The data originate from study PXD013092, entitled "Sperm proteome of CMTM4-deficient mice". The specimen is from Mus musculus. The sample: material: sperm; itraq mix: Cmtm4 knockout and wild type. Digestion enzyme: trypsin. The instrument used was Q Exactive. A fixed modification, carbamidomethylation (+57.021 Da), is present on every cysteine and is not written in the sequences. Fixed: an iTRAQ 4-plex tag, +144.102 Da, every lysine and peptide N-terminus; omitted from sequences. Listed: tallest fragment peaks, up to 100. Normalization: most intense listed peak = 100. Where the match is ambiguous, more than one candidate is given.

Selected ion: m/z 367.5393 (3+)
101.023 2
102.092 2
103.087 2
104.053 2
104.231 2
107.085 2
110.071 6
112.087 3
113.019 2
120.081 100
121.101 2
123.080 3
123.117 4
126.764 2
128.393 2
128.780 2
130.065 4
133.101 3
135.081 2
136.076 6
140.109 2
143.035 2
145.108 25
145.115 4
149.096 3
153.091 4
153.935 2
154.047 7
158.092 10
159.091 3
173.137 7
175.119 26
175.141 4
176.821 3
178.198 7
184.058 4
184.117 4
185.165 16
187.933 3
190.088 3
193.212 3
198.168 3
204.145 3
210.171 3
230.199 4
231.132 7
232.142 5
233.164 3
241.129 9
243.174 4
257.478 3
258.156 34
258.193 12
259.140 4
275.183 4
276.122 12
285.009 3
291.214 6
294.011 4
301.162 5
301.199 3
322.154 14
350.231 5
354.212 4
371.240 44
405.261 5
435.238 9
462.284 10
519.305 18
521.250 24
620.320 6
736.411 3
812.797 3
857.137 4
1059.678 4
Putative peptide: IFGGFLM[Oxidation]R
ID confidence: 0.99
Lower-ranked matches: nothing close
Modified residues: oxidation on M7
Molecular formula: C49[13C]3H81N12[15N]O11S
Theoretical neutral mass: 1099.5970 Da
Error: -0.9 ppm
Intensity explained: 54%
Cleavages seen: 7 of 7
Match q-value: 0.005
Stretches of unproven order: none
Assignments:
  104.053 imm(M)
  112.087 imm(R-NH3)
  120.081 imm(F)
  145.108 cleaved tag
  158.092 y1-NH3
  175.119 y1
  230.199 a1
  258.156 y2-CH4SO
  258.193 b1
  322.154 y2
  371.240 y3-CH4SO
  405.261 b2
  435.238 y3
  462.284 b3
  519.305 b4